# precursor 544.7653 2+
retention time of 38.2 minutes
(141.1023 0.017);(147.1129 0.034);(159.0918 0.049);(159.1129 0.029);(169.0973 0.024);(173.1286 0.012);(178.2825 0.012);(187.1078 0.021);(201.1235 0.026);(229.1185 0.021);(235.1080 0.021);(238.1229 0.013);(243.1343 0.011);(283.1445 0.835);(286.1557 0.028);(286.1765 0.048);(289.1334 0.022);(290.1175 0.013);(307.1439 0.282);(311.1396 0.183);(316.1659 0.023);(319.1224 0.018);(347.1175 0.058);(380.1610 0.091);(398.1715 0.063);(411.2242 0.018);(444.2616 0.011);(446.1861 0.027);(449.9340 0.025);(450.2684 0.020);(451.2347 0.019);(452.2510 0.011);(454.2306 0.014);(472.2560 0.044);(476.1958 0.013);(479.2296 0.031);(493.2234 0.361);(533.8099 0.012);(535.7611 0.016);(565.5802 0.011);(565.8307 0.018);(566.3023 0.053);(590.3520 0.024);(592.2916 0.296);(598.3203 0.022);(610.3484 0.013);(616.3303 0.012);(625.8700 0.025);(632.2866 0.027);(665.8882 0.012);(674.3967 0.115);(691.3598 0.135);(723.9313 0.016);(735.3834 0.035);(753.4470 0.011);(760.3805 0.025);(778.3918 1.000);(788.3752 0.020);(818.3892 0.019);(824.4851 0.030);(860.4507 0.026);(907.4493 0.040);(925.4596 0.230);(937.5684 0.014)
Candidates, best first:
- YFSVVWC(+57.02)K: almost certain, 99%
Modifications: carbamidomethylation on C7 | Formula: C53H73N11O12S | Calculated monoisotopic mass: 1087.5161 Da | Precursor mass error: -0.0 ppm | Intensity explained: 84%
Interpreted peaks: 147.11 -> y1, 159.09 -> imm W, 159.11 -> internal SV-CO, 169.10 -> internal SV-H2O, 187.11 -> internal SV, 235.11 -> internal FS, 283.14 -> a2, 286.16 -> internal VW, 286.18 -> internal SVV, 289.13 -> y2-H2O, 290.12 -> y2-NH3, 307.14 -> y2, 311.14 -> b2, 319.12 -> internal WC(+57.02)-CO, 347.12 -> internal WC(+57.02), 380.16 -> b3-H2O, 398.17 -> b3, 446.19 -> internal VWC(+57.02), 454.23 -> y7-H2O^2, 472.26 -> internal SVVW, 476.20 -> y3-NH3, 479.23 -> b4-H2O, 493.22 -> y3, 535.76 -> p-H2O^2, 592.29 -> y4, 691.36 -> y5, 760.38 -> y6-H2O, 778.39 -> y6, 907.45 -> y7-H2O, 925.46 -> y7

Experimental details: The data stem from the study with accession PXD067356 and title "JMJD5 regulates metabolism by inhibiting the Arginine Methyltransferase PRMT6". The study covers Homo sapiens and Mus musculus. The sample: genotype: JMJD5 catalytically dead mutant. The enzyme used for digestion was trypsin. Spectra were acquired by HCD fragmentation; the instrument was Orbitrap Fusion Lumos.